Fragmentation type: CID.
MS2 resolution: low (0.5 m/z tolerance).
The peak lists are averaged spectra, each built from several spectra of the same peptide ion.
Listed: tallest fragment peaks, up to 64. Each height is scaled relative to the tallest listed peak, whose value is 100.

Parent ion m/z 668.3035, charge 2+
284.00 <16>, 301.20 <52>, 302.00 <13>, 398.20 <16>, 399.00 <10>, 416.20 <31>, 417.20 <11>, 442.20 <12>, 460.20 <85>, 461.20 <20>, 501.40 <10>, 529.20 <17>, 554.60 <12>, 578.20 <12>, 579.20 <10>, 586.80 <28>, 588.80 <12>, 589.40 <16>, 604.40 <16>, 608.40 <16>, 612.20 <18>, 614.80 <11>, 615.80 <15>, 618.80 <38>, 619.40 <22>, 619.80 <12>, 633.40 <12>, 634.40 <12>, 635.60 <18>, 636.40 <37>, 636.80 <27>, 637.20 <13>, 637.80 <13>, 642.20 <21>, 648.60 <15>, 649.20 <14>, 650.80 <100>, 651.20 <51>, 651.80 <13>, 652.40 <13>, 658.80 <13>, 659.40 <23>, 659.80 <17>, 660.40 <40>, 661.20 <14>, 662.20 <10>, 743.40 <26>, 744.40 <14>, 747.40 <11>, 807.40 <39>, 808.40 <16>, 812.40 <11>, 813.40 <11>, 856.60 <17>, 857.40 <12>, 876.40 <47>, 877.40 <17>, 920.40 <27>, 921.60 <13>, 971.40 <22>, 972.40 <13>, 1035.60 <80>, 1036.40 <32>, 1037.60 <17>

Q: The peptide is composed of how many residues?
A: The peptide is 11 residues long.

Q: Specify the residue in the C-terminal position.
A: Arginine (R).

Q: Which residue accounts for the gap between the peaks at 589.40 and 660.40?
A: The interval measures 71.00 and matches alanine (A), residue mass 71.04.

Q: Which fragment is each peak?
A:
460.20 y4
589.40 y5
660.40 y6
807.40 y7
920.40 y8
1035.60 y9
586.80 y10²⁺
301.20 b2
416.20 b3
529.20 b4
747.40 b6
876.40 b7
398.20 b3-H2O
659.40 parent-H2O²⁺
417.20 b3 M+1
461.20 y4 M+1
808.40 y7 M+1
877.40 b7 M+1
921.60 y8 M+1
1036.40 y9 M+1

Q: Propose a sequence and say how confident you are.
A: YHDIM[+15.9949]AEPTSR - almost certain

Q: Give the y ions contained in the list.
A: y4, y5, y6, y7, y8, y9 and y10.

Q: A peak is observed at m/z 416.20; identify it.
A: The signal at m/z 416.20 corresponds to b3, namely the first 3 residues (YHD), charge 1+.

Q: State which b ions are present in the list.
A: b2, b3, b4, b6 and b7.